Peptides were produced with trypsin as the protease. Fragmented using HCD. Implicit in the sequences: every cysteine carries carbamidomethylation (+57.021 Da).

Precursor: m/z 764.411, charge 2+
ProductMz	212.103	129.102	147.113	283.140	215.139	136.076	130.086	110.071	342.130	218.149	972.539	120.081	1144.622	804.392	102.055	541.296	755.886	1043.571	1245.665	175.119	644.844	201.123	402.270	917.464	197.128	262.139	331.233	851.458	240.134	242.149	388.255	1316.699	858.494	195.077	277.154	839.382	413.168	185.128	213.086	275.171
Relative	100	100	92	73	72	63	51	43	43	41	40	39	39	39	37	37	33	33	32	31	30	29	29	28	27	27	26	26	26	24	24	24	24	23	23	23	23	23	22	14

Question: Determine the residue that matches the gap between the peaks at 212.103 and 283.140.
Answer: Here the gap is 71.037, a match for alanine (A) with its residue mass of 71.037.

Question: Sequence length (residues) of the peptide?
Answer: It contains 16 residues.

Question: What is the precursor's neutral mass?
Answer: 1526.807 Da = 2 × (m/z − 1.00728).

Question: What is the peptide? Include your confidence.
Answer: PNATTANGNTALAIAK [high, 99%]

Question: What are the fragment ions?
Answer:
y1-H2O	129.102
y1-NH3	130.086
y1	147.113
internal-AL	185.128
b2-NH3	195.077
y2-NH3	201.123
b2	212.103
y2	218.149
b3	283.140
y3	331.233
y4	402.270
precursor-NH3++	755.886
y9	858.494
y10	972.539
y11	1043.571
y12	1144.622
y13	1245.665
y14	1316.699

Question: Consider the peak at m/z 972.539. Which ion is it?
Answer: m/z 972.539: y10, the last 10 residues (NGNTALAIAK), charge 1+.

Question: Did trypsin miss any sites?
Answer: No.

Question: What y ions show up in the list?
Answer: y1, y2, y3, y4, y9, y10, y11, y12, y13 and y14.

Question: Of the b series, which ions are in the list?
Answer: b2 and b3.